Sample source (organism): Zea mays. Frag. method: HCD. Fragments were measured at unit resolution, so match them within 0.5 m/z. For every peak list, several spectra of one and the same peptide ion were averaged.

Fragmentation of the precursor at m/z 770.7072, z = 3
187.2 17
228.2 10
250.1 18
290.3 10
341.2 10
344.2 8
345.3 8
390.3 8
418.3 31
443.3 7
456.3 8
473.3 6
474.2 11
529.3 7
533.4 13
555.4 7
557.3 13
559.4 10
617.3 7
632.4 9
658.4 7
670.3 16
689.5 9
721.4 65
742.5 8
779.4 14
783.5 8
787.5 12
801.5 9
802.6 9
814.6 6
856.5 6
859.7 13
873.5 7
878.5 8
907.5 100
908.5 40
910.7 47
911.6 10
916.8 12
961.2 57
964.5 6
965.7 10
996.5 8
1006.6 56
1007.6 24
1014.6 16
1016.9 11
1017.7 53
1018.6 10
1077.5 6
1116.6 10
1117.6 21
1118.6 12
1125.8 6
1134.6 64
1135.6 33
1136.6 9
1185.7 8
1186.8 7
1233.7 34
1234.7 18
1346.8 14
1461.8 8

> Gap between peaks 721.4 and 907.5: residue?
The two peaks differ by 186.1; this matches tryptophan (W), residue mass 186.1.

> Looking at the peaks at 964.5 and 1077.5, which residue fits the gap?
For a gap of 113.0, the match is leucine or isoleucine (L/I), with residue mass 113.1.

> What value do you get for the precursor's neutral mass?
The value is 2309.100 Da, the product of (m/z − 1.00728) and 3.

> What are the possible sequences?
YLLTGGEDDLVQVWGMDDRK, probability 99%

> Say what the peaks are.
y3 = 418.3; y4 = 533.4; y6 = 721.4; y7 = 907.5; y8 = 1006.6; y9 = 1134.6; y10 = 1233.7; y10²⁺ = 617.3; y11 = 1346.8; y12 = 1461.8; y16²⁺ = 910.7; y17²⁺ = 961.2; y18²⁺ = 1017.7; b3 = 390.3; b9 = 964.5; b10 = 1077.5; y9-H2O = 1116.6; y9-NH3 = 1117.6; b4-H2O = 473.3; y7 iso1 = 908.5; y8 iso1 = 1007.6; y9-NH3 iso1 = 1118.6; y9 iso1 = 1135.6; y10 iso1 = 1234.7

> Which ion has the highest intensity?
The signal at m/z 907.5 is annotated y7: the last 7 residues (WGMDDRK), charge 1+.

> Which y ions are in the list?
y3, y4, y6, y7, y8, y9, y10, y11, y12, y16, y17 and y18.